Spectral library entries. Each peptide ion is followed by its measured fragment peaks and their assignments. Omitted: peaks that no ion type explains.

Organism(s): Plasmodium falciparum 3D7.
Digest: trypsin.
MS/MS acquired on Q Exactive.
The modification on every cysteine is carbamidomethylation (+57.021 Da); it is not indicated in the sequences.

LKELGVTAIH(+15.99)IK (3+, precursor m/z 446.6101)
    102.055;66 [imm. E]
    110.071;77 [imm. H]
    129.102;999 [y1-H2O]
    130.086;118 [y1-NH3]
    147.113;224 [y1]
    240.134;79 [int. GVT-H2O]
    242.186;175 [b2]
    258.144;73 [int. GVT]
    260.196;252 [y2]
    270.181;46 [int. LGV]
    300.155;62 [int. ELG]
    338.182;185 [int. AIH(+15.99)]
    353.218;100 [b3-H2O]
    371.228;142 [b3]
    380.228;49 [int. IH(+15.99)I]
    396.223;271 [y3-NH3]
    399.223;78 [int. ELGV]
    413.250;279 [y3]
    428.250;89 [int. KELG]
    439.229;118 [int. TAIH(+15.99)]
    451.266;79 [int. AIH(+15.99)I]
    526.334;651 [y4]
    541.334;106 [b5]
    597.371;497 [y5]
    612.406;79 [a6]
    640.402;80 [b6]
    698.421;233 [y6]
    836.497;55 [y8-H2O]
Estimated confidence: 0.90